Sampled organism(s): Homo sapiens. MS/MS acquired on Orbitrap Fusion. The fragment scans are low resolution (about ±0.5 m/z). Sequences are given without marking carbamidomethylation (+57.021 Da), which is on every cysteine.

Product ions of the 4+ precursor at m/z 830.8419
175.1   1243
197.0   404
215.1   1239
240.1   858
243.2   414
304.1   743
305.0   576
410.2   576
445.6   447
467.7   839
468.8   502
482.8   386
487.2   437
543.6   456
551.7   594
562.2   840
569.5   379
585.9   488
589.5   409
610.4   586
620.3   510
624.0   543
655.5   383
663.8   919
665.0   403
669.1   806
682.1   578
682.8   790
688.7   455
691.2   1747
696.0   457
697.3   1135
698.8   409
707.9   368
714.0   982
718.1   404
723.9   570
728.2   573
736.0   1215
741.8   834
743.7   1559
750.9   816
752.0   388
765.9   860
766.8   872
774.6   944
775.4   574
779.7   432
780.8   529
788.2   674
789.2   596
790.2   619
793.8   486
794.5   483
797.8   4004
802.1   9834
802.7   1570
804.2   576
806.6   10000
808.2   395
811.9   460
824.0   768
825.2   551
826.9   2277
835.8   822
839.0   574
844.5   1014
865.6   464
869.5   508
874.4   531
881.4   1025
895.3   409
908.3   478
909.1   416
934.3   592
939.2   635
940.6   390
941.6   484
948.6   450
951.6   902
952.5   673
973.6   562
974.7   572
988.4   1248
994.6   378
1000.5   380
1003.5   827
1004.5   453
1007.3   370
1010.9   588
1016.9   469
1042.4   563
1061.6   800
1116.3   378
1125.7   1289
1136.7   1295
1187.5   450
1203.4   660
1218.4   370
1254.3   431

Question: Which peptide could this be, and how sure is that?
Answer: ELEKSEKEEDEDDDRKS[Phospho]EDDKEEEER, secure

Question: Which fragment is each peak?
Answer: y1 at 175.1, a2 at 215.1, b2 at 243.2, y2 at 304.1, y7++ at 467.7, y4 at 562.2, y5 at 691.2, b20-H3PO4+++ at 802.1, precursor-H3PO4++++ at 806.6, b7 at 844.5, y14-H3PO4++ at 881.4, y7 at 934.3, b8 at 973.6, b16++ or y15++ at 988.4, y16-H3PO4++ at 1003.5, y18-H3PO4++ at 1125.7, b18++ at 1136.7

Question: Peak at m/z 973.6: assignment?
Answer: It is b8 at m/z 973.6: the first 8 residues (ELEKSEKE), charge 1+.

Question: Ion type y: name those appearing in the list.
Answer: y1, y2, y4, y5 and y7.

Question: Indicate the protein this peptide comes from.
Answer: Cell division cycle and apoptosis regulator protein 1 (CCAR1, Q8IX12), residues 681 to 706.